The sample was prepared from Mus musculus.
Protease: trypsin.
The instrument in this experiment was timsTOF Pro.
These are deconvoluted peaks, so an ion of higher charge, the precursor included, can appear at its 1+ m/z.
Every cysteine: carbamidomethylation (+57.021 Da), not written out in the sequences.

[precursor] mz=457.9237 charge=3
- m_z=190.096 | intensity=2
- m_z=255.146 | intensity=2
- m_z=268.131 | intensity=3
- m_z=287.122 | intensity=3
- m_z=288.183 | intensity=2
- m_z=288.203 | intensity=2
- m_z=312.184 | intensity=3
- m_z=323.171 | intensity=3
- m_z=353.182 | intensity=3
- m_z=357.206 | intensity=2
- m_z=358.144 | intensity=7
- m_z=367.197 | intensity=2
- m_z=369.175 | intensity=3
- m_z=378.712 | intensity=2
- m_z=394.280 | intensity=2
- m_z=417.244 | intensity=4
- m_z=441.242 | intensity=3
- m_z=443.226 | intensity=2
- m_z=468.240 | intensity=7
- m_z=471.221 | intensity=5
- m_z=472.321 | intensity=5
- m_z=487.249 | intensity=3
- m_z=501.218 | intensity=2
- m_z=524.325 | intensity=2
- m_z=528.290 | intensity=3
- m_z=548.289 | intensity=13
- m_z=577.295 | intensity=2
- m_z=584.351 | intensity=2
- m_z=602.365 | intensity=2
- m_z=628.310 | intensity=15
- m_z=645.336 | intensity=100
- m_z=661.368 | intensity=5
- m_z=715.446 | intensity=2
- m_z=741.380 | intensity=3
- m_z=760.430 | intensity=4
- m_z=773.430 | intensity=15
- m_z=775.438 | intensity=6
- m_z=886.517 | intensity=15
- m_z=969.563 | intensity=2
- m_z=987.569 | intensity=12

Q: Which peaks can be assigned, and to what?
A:
268.131: b3-H2O
288.203: y2
323.171: y5^2+
358.144: PME internal
367.197: b4-H2O
378.712: y6-NH3^2+
417.244: y3
468.240: b5-H2O
548.289: y4
628.310: y5-NH3
645.336: y5
773.430: y6
886.517: y7
969.563: y8-H2O
987.569: y8

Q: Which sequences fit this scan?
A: PTSVTLKPMEIR
Assignment confidence: high

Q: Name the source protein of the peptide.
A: Lysosomal alpha-mannosidase (Man2b1, O09159), residues 988 to 999.